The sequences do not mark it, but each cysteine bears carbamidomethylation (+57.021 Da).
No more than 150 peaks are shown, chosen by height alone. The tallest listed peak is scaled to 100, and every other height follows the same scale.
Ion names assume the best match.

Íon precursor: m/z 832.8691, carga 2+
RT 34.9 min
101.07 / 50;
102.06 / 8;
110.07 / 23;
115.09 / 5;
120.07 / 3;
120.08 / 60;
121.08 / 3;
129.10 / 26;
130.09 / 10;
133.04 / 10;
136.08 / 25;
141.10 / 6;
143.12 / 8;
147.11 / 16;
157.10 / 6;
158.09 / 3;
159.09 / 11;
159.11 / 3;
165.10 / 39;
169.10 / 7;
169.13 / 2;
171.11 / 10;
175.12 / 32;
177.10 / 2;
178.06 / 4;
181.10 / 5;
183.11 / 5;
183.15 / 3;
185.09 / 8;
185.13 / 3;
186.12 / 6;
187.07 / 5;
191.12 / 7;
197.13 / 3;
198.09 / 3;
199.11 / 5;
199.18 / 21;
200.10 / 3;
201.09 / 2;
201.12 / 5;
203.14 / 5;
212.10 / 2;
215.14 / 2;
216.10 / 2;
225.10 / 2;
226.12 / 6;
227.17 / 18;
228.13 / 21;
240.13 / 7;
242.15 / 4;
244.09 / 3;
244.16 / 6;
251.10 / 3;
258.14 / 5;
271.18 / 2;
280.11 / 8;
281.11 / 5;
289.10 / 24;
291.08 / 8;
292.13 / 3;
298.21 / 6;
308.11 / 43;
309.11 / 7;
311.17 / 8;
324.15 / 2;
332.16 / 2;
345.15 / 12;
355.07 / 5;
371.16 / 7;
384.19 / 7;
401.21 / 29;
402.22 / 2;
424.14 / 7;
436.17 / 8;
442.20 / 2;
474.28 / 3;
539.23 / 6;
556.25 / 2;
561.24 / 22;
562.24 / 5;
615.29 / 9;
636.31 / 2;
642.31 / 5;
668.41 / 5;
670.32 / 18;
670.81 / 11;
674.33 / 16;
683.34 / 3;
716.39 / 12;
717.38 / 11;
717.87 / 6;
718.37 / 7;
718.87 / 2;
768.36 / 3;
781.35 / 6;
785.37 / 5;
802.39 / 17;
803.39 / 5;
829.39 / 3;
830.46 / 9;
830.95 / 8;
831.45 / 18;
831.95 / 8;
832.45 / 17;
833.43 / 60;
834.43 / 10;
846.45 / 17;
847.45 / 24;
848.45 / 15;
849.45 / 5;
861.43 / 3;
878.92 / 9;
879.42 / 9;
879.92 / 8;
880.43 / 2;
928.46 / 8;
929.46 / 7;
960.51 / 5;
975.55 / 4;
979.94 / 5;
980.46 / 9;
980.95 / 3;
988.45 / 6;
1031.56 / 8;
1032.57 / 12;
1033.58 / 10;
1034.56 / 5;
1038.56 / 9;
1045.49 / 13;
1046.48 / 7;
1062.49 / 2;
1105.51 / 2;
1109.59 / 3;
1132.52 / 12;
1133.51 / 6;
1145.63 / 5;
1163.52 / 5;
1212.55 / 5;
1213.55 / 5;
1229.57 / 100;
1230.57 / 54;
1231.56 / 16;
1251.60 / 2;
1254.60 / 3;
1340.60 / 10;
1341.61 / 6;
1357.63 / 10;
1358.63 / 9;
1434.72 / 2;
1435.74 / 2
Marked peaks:
y1 175.12
y3 401.21
y4 561.24
y5 674.33
y6 802.39
y8 1045.49
y9 1132.52
y10 1229.57
y10(2+) 615.29
y11 1357.63
b2 308.11
b3 436.17
y1-NH3 158.09
y3-NH3 384.19
y10-NH3 1212.55
y11-NH3 1340.60
y11-H2O(2+) 670.32
a2 280.11
immonium Q 101.07
immonium E 102.06
immonium F 120.08
immonium C(cam) 133.04
immonium W 159.09
immonium F iso1 121.08
b2 iso1 309.11
y3 iso1 402.22
y4 iso1 562.24
y6 iso1 803.39
y9 iso1 1133.51
y10-NH3 iso1 1213.55
y10 iso1 1230.57
y11-NH3 iso1 1341.61
y11 iso1 1358.63
Proposed sequence: FCQPSGWQLCPER (prob. 0.99)
Modified residues: only the fixed ones
Chemical formula: C72H105N21O21S2
Monoisotopic mass: 1663.7235 Da
Protein match: Myotubularin-related protein 5 (SBF1, O95248)
Location: 48-60
Protein's organism: Homo sapiens
Measured neutral mass: 1663.724 Da

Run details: This one is from Homo sapiens. The fragments were produced by HCD.